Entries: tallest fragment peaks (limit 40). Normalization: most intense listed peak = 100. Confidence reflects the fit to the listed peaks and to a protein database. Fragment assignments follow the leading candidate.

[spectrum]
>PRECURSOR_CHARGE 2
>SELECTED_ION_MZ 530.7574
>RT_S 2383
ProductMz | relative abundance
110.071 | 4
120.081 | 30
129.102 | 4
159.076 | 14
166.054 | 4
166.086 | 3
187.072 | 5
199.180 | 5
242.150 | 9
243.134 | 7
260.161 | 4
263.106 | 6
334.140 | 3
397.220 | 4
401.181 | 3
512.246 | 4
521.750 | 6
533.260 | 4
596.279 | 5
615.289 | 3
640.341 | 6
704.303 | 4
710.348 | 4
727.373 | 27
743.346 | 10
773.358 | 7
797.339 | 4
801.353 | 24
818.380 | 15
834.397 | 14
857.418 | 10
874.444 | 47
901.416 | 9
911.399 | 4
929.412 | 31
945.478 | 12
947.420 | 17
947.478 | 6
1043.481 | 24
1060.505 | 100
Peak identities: 260.161: y2, 397.220: y3, 512.246: y4, 640.341: y5, 727.373: y6, 874.444: y7, 945.478: y8, 187.072: b2, 334.140: b3, 801.353: b7, 401.181: b7^2, 929.412: b8, 242.150: y2-H2O, 243.134: y2-NH3, 710.348: y6-NH3, 857.418: y7-NH3, 911.399: b8-H2O, 159.076: a2, 773.358: a7, 901.416: a8, 521.750: precursor-H2O^2, 1060.505: precursor, 110.071: H immonium, 120.081: F immonium
Best hit: DAFSKDHQL [0.99]
Mods: none | Calculated monoisotopic mass: 1059.4985 Da | Mass error: +1.6 ppm | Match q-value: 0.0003 | Protein: Tubulin epsilon chain (TUBE1, Q9UJT0) | Species: Homo sapiens | Measured neutral mass: 1059.500 Da | Stretches of unproven order: none

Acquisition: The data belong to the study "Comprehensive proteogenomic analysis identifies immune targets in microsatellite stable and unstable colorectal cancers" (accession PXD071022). Source organism: Homo sapiens. Experimental condition: material: primary tumor tissue (rectum); clinical group: rectum adenocarcinoma; extract: HLA class I peptides (W6/32 immunoprecipitation). Protease treatment was omitted before the peptides were measured. Measurements were performed with Orbitrap Ascend as the instrument.